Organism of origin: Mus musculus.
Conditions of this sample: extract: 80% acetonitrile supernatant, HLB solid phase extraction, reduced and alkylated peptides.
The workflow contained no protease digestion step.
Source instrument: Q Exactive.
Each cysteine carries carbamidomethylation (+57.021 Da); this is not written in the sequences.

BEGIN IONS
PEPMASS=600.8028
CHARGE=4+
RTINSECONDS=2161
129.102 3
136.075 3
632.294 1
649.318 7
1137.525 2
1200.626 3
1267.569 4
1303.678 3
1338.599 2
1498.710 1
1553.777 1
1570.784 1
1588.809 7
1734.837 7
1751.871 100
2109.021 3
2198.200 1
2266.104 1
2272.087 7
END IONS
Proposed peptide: KYLEDPRYPRYPRPHYSY (confidence 60%); alternatively another sequence or form (confidence 40%)
Measured neutral mass: 2399.182 Da
Peak assignments: 136.08 = Y immonium, 632.29 = b5-17, 649.32 = b5, 1498.71 = y11, 1734.84 = y13-17, 1751.87 = y13, 2109.02 = y16, 2272.09 = y17